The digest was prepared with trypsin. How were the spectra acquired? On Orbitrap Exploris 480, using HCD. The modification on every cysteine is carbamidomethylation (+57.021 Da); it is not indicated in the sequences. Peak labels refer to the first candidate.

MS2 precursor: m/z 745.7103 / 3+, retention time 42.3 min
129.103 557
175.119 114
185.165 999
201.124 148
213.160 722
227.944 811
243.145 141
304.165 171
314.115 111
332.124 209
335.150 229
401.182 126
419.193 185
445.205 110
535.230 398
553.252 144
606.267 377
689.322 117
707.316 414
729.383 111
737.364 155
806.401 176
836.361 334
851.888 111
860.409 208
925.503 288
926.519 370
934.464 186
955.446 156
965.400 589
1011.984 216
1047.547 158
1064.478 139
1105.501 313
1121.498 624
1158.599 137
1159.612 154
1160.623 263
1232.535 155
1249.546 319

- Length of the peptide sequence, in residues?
  It has 19 residues.

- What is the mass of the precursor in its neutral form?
  2234.109 Da, obtained as 3 × (m/z − 1.00728).

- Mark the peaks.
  {"y1": 175.119, "y2": 335.150, "y4": 535.230, "y5": 606.267, "y6": 707.316, "y7": 836.361, "y8": 965.400, "y9": 1064.478, "y10": 1121.498, "y11": 1249.546, "y12^2": 689.322, "y15^2": 860.409, "y16^2": 955.446, "y17^2": 1011.984, "b2": 213.160, "y11-NH3": 1232.535, "y15-NH3^2": 851.888, "a2": 185.165, "NK internal": 243.145, "LW(kyn) internal": 304.165, "LW(kyn)D internal": 419.193}

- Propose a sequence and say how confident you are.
  LVLW(kyn)DINKQGVEETAAECR, fairly high

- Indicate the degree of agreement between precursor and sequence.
  Theoretical m/z = 745.7073, thus error = +4.0 ppm.